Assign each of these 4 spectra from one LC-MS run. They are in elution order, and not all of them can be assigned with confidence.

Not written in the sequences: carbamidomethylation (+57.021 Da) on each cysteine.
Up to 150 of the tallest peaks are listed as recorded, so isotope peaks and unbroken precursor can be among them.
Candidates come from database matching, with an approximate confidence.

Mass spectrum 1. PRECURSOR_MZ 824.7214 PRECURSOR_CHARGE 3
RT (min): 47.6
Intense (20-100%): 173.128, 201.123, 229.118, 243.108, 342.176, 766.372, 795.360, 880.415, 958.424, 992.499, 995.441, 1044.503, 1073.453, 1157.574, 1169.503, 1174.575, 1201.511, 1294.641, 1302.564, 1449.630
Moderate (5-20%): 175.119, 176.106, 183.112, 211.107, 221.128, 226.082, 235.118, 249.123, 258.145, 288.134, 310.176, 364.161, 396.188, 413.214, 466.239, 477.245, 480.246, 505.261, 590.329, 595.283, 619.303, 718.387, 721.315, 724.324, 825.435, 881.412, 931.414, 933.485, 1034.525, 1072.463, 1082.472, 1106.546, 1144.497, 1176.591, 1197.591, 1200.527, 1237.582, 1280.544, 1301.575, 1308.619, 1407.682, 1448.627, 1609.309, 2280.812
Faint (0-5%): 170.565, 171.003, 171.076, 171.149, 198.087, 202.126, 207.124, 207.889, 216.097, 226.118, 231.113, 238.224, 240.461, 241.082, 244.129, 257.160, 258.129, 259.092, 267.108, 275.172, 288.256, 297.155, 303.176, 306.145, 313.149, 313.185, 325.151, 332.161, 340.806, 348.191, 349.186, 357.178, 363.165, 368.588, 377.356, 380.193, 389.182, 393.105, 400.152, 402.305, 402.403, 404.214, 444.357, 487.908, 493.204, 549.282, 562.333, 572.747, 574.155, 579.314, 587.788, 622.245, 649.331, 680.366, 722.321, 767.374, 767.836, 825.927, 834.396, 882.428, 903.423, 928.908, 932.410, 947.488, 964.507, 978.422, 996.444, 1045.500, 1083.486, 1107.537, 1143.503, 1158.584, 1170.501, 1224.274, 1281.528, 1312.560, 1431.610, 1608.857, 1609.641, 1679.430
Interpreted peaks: none made
Likeliest peptide: no peptide assigned

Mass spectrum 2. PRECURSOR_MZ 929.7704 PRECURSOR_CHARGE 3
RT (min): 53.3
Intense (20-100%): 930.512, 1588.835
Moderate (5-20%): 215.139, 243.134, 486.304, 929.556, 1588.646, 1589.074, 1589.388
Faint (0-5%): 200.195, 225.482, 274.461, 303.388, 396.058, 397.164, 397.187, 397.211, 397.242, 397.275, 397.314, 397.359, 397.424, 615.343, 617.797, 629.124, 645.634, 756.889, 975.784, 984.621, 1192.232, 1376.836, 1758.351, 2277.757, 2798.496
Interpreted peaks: 486.304 [y4], 615.343 [y5 +E], 243.134 [b2 +IE], 215.139 [a2]
Likeliest peptide: IEIPNDNEEVRM(+15.99)ESEEEIEPTLR
Estimated confidence: low, 60%
Other possibilities: n/a

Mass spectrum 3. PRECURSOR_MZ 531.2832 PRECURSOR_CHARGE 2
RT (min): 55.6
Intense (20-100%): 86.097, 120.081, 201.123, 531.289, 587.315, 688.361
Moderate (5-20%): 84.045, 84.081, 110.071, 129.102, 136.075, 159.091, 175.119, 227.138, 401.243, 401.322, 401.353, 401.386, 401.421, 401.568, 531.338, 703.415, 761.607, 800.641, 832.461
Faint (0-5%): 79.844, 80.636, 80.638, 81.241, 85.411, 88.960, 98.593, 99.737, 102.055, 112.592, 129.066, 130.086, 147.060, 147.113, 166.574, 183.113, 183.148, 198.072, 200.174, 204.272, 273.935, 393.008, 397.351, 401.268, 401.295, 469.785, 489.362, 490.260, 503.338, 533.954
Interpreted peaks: 147.113 [y1 +K], 490.260 [y4 +TNQ], 587.315 [y5 +P], 688.361 [y6 +T], 227.138 [b2 +(+42.01)-AL], 129.102 [y1-H2O], 130.086 [y1-NH3], 84.045 [Q-NH3 immonium], 84.081 [K-NH3 immonium], 86.097 [L/I immonium], 120.081 [F immonium]
Likeliest peptide: (+42.01)-ALFTPTNQK
Estimated confidence: medium, 80%
Other possibilities: n/a

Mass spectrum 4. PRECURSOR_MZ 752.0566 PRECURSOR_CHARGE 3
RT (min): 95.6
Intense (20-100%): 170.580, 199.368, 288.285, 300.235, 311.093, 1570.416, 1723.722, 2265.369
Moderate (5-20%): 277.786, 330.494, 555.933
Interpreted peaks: none made
Likeliest peptide: unknown

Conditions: Species of origin: Schistosoma mansoni. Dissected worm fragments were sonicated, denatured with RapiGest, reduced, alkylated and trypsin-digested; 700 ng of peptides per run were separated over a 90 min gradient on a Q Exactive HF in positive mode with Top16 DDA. Experimental condition: material: esophageal fragment of adult worm; time: adult, 45 days after mouse infection. Digestion was done with trypsin. Recorded on Q Exactive HF.